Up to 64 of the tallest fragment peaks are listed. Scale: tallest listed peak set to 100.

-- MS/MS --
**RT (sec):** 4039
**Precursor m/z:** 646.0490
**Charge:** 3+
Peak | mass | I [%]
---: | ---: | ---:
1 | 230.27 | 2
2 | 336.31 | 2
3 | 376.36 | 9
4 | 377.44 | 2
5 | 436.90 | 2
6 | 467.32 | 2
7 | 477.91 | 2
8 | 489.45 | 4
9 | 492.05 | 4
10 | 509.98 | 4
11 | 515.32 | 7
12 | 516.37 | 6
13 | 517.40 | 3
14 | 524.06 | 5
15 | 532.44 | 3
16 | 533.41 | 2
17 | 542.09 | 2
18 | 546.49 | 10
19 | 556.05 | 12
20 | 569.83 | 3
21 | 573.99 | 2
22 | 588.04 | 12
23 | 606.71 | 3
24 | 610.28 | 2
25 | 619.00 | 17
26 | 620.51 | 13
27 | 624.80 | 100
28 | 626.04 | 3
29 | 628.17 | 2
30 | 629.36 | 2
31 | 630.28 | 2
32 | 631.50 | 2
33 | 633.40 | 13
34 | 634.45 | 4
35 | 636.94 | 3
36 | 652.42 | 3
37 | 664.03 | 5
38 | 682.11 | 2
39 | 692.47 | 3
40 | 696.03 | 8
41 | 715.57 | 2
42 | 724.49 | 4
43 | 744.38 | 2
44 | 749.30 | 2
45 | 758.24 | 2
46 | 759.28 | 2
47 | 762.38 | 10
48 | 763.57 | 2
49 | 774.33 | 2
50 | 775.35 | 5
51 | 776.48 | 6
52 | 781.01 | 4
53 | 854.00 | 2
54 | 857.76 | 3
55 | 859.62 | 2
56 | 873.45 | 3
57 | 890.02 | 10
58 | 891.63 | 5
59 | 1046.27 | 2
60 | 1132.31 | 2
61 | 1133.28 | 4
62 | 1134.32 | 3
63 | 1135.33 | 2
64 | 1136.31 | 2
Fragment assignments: y1 376.36 | y2 489.45 | y3 546.49 | y4 633.40 | y5 762.38 | b6^2+ 467.32 | b7^2+ 524.06 | b8^2+ 588.04 | b9^2+ 652.42 | b10^2+ 696.03 | b11^2+ 724.49 | b12^2+ 781.01 | y5-18 744.38 | y1 13C 377.44 | y4 13C 634.45 | y5 13C 763.57
First choice: [+229.1629]-RLTVM[+15.9949]SLQESGLK[+229.1629]
Posterior probability: 0.99
Competing matches: nothing close
Mods: a TMT 6/10/11-plex tag on the N-terminus, oxidation on M5 and a TMT 6/10/11-plex tag on K13; Precursor mass error: +1.2 ppm; Explained intensity: 26%; Cleavages seen: 7 of 12; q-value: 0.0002; Protein's organism: Homo sapiens; Order not fixed by the main ion series: R1-S6

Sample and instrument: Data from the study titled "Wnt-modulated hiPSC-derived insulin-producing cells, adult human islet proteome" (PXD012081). The specimen is from Homo sapiens. Sample conditions: run type: fraction series; material: hiPSC-derived pancreatic endocrine cells and adult pancreatic islets (mixed in TMT pool); extract: basic pH reversed-phase peptide fraction. The peptides come from proteins digested with trypsin. Measured on Orbitrap Fusion (CID). MS2 resolution: low (0.5 m/z tolerance).